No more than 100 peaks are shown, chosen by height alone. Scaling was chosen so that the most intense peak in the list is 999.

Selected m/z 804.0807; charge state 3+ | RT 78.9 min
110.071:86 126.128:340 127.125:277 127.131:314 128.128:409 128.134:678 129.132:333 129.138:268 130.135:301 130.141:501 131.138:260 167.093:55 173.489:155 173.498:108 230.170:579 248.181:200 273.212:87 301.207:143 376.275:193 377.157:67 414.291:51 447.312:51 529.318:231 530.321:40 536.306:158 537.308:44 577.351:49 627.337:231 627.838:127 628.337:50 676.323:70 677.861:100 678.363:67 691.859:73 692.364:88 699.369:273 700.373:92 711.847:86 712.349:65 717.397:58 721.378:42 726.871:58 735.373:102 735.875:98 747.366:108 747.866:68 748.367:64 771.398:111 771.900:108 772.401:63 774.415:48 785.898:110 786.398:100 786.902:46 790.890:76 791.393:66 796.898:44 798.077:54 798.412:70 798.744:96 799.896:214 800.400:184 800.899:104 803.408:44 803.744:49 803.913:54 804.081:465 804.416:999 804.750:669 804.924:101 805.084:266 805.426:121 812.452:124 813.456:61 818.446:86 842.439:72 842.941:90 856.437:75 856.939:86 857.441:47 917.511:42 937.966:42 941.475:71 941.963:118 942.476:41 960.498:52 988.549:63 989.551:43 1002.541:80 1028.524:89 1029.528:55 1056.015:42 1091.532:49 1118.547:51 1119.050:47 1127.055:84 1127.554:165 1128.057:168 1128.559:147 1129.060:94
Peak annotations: 376.275 = y1 +K[TMT6plex], 536.306 = y2 +C[Carbamidomethyl], 699.369 = y3 +Y, 812.452 = y4 +I, 1028.524 = y6 +SE, 676.323 = y8^2+ +H[Carbamidomethyl]E, 711.847 = y9^2+ +A, 747.366 = y10^2+ +A, 796.898 = y11^2+ +V, 301.207 = b1 +[TMT6plex]-A, 414.291 = b2 +L, 529.318 = b3 +D, 717.397 = b5 +ST, 818.446 = b6 +T, 917.511 = b7 +V, 988.549 = b8 +A, 627.337 = b10^2+ +AH[Carbamidomethyl], 691.859 = b11^2+ +E, 735.373 = b12^2+ +S, 799.896 = b13^2+ +E, 856.437 = b14^2+ +I, 937.966 = b15^2+ +Y, 790.890 = b13-H2O^2+, 273.212 = a1, 798.077 = parent-H2O^3+, 804.081 = parent^3+, 110.071 = Imm-H, 230.170 = cleaved tag, 126.128 = reporter, 127.125 = reporter, 127.131 = reporter, 128.128 = reporter, 128.134 = reporter, 129.132 = reporter, 129.138 = reporter, 130.135 = reporter, 130.141 = reporter, 131.138 = reporter, 530.321 = b3 isotope, 537.308 = y2 isotope, 627.838 = b10^2+ isotope, 628.337 = b10^2+ 2nd isotope, 692.364 = b11^2+ isotope, 700.373 = y3 isotope, 712.349 = y9^2+ isotope, 735.875 = b12^2+ isotope, 747.866 = y10^2+ isotope, 748.367 = y10^2+ 2nd isotope, 791.393 = b13-H2O^2+ isotope, 798.412 = parent-H2O^3+ isotope, 798.744 = parent-H2O^3+ 2nd isotope, 800.400 = b13^2+ isotope, 800.899 = b13^2+ 2nd isotope, 804.416 = parent^3+ isotope, 804.750 = parent^3+ 2nd isotope, 805.084 = parent^3+ 3rd isotope, 813.456 = y4 isotope, 856.939 = b14^2+ isotope, 857.441 = b14^2+ 2nd isotope, 989.551 = b8 isotope, 1029.528 = y6 isotope
Peptide matches:
1. [TMT6plex]-ALDSTTVAAH[Carbamidomethyl]ESEIYC[Carbamidomethyl]K[TMT6plex] (confidence 90%)
Modified residues: a TMT 6/10/11-plex tag on the N-terminus, carbamidomethylation on H10, carbamidomethylation on C16 and a TMT 6/10/11-plex tag on K17 | Formula: C98[13C]8H170N24[15N]2O35S | Calculated mass: 2409.2252 Da | Precursor mass error: -2.0 ppm | Matched intensity: 77% | Bonds covered: 15 of 16 | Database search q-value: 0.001 | Precursor neutral mass: 2409.220 Da | Order taken from the database: S4-T5

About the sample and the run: The sample comes from Sus scrofa domesticus. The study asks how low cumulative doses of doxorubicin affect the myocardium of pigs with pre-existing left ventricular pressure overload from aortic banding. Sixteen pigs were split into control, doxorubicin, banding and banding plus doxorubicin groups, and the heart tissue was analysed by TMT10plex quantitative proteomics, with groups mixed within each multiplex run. Experimental condition: strain: Large White; material: myocardial tissue. Digest: trypsin. Data were collected with HCD fragmentation on Orbitrap Fusion.